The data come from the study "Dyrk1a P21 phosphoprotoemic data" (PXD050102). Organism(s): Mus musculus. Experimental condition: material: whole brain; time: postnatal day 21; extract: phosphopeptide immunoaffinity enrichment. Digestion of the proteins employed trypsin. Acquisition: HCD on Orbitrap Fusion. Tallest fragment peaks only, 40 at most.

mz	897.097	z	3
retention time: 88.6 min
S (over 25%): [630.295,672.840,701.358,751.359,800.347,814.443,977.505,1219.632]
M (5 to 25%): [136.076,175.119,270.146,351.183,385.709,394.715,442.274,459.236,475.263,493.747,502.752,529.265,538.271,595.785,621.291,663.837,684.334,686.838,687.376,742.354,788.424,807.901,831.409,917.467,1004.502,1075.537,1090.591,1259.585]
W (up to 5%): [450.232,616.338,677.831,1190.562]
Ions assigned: y1 +R (175.119); y4 +AQT (475.263); y6 +PE (701.358); y6²⁺ (351.183); y7 +I (814.443); y8 +Y (977.505); y9 +I (1090.591); y10 +E (1219.632); b1 +[TMTpro]-H (442.274); b3 +SS (616.338); b4 +A (687.376); b5 +T (788.424); b5²⁺ (394.715); b6 +E (917.467); b6²⁺ (459.236); b7 +S (1004.502); b7²⁺ (502.752); b8 +A (1075.537); b8²⁺ (538.271); b9 +D (1190.562); b9²⁺ (595.785); b12²⁺ +S[Phospho]IE (800.347); y6-NH3 (684.334); b5-H2O²⁺ (385.709); b6-H2O²⁺ (450.232); b7-H2O²⁺ (493.747); b8-H2O²⁺ (529.265); b10-H3PO4 (1259.585); b10-H3PO4²⁺ (630.295); b11-H3PO4²⁺ (686.838); b12-H3PO4²⁺ (751.359); b13-H3PO4²⁺ (807.901); imm Y (136.076)
Potential peptides:
* [TMTpro]-HSSATESADS[Phospho]IEIYIPEAQTR 0.99
PTMs: a TMTpro tag on the N-terminus and phosphorylation on S10
Elemental formula: C105[13C]7H179N28[15N]2O44P
Bonds covered: 15 of 20
Source protein: Disks large-associated protein 3 (Dlgap3, Q6PFD5)
Position in protein: 956-976
Order taken from the database: S10-I11, P16-E17, A18-T20